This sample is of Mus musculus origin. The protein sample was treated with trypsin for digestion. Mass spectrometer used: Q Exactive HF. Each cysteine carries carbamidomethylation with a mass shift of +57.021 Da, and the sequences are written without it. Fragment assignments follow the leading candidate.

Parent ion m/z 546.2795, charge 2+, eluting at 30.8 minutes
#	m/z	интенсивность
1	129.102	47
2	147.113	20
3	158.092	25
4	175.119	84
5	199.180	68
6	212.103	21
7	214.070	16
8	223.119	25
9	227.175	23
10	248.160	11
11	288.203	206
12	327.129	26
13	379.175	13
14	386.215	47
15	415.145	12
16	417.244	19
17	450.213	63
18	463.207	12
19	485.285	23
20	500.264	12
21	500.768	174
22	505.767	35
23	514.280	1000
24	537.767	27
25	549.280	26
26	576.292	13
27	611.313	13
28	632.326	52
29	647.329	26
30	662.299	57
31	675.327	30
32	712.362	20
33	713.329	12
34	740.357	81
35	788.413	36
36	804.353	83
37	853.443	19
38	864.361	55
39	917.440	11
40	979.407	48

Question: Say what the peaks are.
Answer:
514.280 → parent-64^2+
288.203 → y2
175.119 → y1
804.353 → b6
740.357 → b6-64
450.213 → b7-18^2+
788.413 → y6
675.327 → y5
537.767 → parent-17^2+
158.092 → y1-17
417.244 → y3
853.443 → b7-64
611.313 → b5-64
917.440 → b7

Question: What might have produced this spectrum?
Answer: M[Oxidation]RIEEEIR 99%

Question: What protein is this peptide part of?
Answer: Plectin (Plec, Q9QXS1), residues 1593 to 1600.

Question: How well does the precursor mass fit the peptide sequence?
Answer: Calculated m/z 546.2793 implies an error of +0.3 ppm.

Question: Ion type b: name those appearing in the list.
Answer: b6 and b7.